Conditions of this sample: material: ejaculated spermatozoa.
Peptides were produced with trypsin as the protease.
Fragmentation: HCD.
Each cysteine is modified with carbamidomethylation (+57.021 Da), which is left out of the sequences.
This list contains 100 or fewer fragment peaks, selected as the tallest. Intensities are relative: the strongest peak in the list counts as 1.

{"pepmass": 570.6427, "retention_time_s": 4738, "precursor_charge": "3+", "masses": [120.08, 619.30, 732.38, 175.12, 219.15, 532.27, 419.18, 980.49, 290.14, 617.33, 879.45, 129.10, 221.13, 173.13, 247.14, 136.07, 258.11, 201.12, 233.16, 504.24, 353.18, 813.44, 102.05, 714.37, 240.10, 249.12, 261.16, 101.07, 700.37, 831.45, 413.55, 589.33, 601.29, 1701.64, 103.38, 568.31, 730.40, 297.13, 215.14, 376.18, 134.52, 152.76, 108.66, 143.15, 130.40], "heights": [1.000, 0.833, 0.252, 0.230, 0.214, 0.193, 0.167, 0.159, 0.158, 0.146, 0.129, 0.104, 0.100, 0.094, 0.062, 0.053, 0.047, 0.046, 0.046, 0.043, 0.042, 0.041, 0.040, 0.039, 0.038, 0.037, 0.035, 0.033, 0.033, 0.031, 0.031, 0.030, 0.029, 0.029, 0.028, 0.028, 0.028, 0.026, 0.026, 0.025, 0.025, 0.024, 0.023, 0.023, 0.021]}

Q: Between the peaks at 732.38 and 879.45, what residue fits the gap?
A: Taking the difference yields 147.07, in agreement with phenylalanine (F), residue mass 147.07.

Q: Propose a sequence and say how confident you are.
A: FVEQLITFLSLEDR
Chance of being right: 0.99

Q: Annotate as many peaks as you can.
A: {"Imm-F": 120.08, "y5": 619.30, "y6": 732.38, "y1": 175.12, "a2": 219.15, "y4": 532.27, "y3": 419.18, "y8": 980.49, "y2": 290.14, "b5": 617.33, "y7": 879.45, "internal-TF-CO": 221.13, "internal-LS-CO": 173.13, "b2": 247.14, "internal-EQ": 258.11, "internal-LS": 201.12, "internal-FL-CO": 233.16, "b4": 504.24, "b7-H2O": 813.44, "Imm-E": 102.05, "y6-H2O": 714.37, "internal-EQ-H2O": 240.10, "internal-TF": 249.12, "internal-FL": 261.16, "Imm-Q": 101.07, "b7": 831.45, "a5": 589.33, "y5-H2O": 601.29, "b6": 730.40, "internal-IT": 215.14, "b3": 376.18}

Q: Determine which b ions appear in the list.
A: b2, b3, b4, b5, b6 and b7.

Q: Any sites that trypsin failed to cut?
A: Zero missed sites.